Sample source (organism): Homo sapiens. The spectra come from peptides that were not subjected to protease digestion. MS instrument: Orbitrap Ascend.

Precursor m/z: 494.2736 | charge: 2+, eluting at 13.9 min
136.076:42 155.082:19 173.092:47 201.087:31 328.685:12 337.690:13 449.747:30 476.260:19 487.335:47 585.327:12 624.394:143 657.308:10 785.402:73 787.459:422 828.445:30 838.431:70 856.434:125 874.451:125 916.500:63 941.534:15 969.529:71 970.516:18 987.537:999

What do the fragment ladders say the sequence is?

With a charge of 2+, the precursor at m/z 494.2736 amounts to 986.533 Da as a neutral molecule.

y series, reading in from the C-terminus, initial value water plus a proton (19.018):
y? 487.335: +468.317 = a gap that this step does not resolve
y? 624.394: +137.059 = H
y? 787.459: +163.065 = Y
y? 916.500: +129.041 = E
MH+ - last y ion: 71.04 = A

b series, N-terminal residue first, counted from a proton (1.007):
b2 201.087: +200.080 = a gap consistent with A + E, or C + P
b? 657.308: +456.221 = a gap that this step does not resolve
b? 785.402: +128.094 = K
b? 856.434: +71.032 = A
The last b ion falls 113.10 short of MH+ minus water, which corresponds to L/I

Between the cleavages of b 657.308 and y 487.335, by the precursor mass: 156.10 = R

The matched peptide reads AEYHRKAL and has a calculated mass of 986.530 Da. The masses do not tell L from I, so that choice is not read from the ladders.

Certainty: confident
What each peak is: [(487.335, "y4"), (624.394, "y5"), (787.459, "y6"), (916.500, "y7"), (201.087, "b2"), (657.308, "b5"), (785.402, "b6"), (856.434, "b7"), (449.747, "y7-18^2"), (838.431, "b7-18"), (173.092, "a2"), (828.445, "a7"), (987.537, "precursor"), (585.327, "int(YHRK)"), (136.076, "imm(Y)")]